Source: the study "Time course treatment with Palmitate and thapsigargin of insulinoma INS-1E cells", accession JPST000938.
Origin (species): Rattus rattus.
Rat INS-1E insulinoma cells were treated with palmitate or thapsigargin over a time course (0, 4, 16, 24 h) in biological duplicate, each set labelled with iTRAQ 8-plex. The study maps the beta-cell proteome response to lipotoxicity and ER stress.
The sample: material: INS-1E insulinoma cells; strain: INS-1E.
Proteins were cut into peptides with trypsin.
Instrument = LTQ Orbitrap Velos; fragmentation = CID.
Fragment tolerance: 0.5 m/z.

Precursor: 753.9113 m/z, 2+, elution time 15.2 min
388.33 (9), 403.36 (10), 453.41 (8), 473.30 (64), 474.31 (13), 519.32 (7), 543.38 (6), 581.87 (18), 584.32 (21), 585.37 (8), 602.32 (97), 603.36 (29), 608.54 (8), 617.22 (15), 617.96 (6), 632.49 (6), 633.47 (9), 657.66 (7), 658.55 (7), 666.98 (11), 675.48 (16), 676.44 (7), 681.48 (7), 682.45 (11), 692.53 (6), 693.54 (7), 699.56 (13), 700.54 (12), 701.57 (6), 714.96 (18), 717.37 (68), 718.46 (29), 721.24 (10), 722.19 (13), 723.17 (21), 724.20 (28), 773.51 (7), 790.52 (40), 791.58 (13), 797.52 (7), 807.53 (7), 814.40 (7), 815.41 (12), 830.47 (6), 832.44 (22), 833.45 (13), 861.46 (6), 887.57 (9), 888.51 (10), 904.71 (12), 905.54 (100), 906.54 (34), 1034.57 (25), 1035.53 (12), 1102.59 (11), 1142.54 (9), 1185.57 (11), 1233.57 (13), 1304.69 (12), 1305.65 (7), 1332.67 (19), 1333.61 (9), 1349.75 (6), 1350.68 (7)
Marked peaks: 473.30 y5, 602.32 y6, 717.37 y7, 832.44 y8, 519.32 b2, 675.48 b3, 790.52 b4, 905.54 b5, 453.41 b5++, 1034.57 b6, 581.87 b8++, 1233.57 b9, 1332.67 b10, 666.98 b10++, 584.32 y6-H2O, 814.40 y8-H2O, 815.41 y8-NH3, 658.55 b3-NH3, 773.51 b4-NH3, 887.57 b5-H2O, 888.51 b5-NH3, 1304.69 a10, 474.31 y5 iso1, 603.36 y6 iso1, 676.44 b3 iso1, 718.46 y7 iso1, 791.58 b4 iso1, 833.45 y8 iso1, 906.54 b5 iso1, 1035.53 b6 iso1, 1333.61 b10 iso1
Proposed peptide: (itraq8)-TLRDDEAGAVR
Estimated confidence: 99%
Alternatives: n/a
Mods: an iTRAQ 8-plex tag on the N-terminus
Mass error: -1.6 ppm
Cleavages seen: 8 of 10
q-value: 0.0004
From protein: Tapasin-related protein (Tapbpl, A6ILT2)
Precursor neutral mass: 1505.808 Da